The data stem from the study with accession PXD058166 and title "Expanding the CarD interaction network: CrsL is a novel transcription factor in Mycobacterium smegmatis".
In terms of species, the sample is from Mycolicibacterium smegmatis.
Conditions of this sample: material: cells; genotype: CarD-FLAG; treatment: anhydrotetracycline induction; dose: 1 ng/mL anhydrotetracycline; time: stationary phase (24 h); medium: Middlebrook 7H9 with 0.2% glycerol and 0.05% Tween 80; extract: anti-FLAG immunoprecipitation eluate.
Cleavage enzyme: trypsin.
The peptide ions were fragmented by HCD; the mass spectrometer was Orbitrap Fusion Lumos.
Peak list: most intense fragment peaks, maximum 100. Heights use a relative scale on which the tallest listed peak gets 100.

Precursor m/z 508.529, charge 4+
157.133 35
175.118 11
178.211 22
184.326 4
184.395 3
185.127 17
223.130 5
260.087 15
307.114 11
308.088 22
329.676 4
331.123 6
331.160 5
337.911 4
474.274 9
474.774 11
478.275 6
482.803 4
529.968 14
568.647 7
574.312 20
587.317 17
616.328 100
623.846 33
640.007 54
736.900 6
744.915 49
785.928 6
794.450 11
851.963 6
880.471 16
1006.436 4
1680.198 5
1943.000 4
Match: LASGDVNKVAEVVRDLW[+3.9949]R
Confidence in the match: 85%
Modified residues: oxidation to kynurenine on W17
Chemical formula: C88H147N27O28
Theoretical neutral mass: 2030.0909 Da
Explained intensity: 80%
Cleavages seen: 11 of 17
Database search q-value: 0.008
Taxon: Mycolicibacterium smegmatis
Precursor neutral mass: 2030.087 Da
Order taken from the database: N7-K8, A10-E11, V12-D15, L16-W17
Fragment assignments: 175.118 is y1+; 478.275 is y3+; 474.274 is y7++; 574.312 is y9++; 623.846 is y10++; 744.915 is y12++; 794.450 is y13++; 529.968 is y13+++; 851.963 is y14++; 880.471 is y15++; 587.317 is y15+++; 616.328 is y16+++; 640.007 is y17+++; 185.127 is b2+; 785.928 is y13-NH3++; 157.133 is a2+; 260.087 is int(SGD); 331.123 is int(ASGD); 474.774 is y7++ 13C